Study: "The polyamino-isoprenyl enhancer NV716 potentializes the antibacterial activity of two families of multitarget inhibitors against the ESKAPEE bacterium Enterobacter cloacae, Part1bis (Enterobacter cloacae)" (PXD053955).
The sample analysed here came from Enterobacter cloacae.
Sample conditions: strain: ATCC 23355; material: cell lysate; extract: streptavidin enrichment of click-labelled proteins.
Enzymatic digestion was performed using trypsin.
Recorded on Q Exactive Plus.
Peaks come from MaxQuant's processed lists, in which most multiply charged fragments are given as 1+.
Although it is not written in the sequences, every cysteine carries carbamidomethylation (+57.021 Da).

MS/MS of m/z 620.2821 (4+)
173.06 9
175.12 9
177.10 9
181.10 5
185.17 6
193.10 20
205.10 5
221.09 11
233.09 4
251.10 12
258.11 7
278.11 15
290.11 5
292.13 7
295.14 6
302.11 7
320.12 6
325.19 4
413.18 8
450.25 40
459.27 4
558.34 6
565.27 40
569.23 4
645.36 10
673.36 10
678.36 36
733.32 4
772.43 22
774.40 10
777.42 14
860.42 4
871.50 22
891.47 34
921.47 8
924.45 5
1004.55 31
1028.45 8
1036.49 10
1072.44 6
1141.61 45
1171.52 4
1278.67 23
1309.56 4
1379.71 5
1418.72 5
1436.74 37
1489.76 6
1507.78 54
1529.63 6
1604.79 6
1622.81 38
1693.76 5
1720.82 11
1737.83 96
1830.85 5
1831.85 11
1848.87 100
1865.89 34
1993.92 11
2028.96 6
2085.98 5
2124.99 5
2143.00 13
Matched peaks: 1848.87 (y_16-NH3) | 1737.83 (y_15) | 1507.78 (y_13) | 1141.61 (y_9) | 450.25 (y_3) | 565.27 (y_4) | 1622.81 (y_14) | 1436.74 (y_12) | 678.36 (y_5) | 1865.89 (y_16) | 891.47 (y_7) | 1004.55 (y_8) | 1278.67 (y_10) | 193.10 (YG-CO internal) | 278.11 (YGG internal) | 777.42 (y_6) | 2143.00 (y_19) | 1720.82 (y_15-NH3) | 221.09 (YG internal) | 173.06 (b_2) | 175.12 (y_1) | 292.13 (YQ internal) | 1604.79 (y_14-H2O) | 1489.76 (y_13-H2O) | 2028.96 (y_17) | 2085.98 (y_18) | 1418.72 (y_12-H2O) | 2124.99 (y_19-H2O) | 924.45 (y_16-H2O^2) | 1379.71 (y_11) | 860.42 (y_15-H2O^2)
Sequence: GDYGGYQDDAGTHHLNVLDFQR [firm, 99%]
PTMs: none
Molecular formula: C107H152N32O37
Theoretical neutral mass: 2477.0996 Da
Source protein: 1,4-dihydroxy-2-naphthoyl-CoA synthase (menB, A0A7H8UEQ3)
Protein's organism: Enterobacter cloacae
Residues whose order the peaks leave open: G1-D2, F20-Q21